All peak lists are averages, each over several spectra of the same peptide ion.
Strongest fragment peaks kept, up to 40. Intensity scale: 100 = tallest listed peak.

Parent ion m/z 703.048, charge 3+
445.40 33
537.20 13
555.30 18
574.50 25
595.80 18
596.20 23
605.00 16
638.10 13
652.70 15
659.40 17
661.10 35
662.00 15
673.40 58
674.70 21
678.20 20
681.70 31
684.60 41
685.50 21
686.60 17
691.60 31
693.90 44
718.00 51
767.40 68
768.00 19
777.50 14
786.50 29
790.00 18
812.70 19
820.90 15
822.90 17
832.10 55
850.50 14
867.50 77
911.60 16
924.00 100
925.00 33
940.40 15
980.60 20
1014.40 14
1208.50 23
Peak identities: 445.40 is y4, 574.50 is y5, 673.40 is y6, 786.50 is y7, 555.30 is b5, 980.60 is b9, 1208.50 is b11, 605.00 is b11^2, 661.10 is b12^2, 718.00 is b13^2, 767.40 is b14^2, 832.10 is b15^2, 867.50 is b16^2, 924.00 is b17^2, 537.20 is b5-H2O, 595.80 is b11-H2O^2
Peptide matches:
#1 PDLQTPQEALDLIVEAINK (confidence 99%)
Mods: none
Calculated monoisotopic mass: 2106.1208 Da
Explained intensity: 56%
Backbone bonds with an ion: 9 of 18
Source protein: Enolase 1-1 (eno101, P40370)
Protein positions: 216-234
Order not fixed by the main ion series: P1-T5, P6-A9, L10-D11, N18-K19

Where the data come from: The sample derives from Schizosaccharomyces pombe. MS2 fragmentation method: CID. Fragment masses are of low resolution, good to about 0.5 m/z.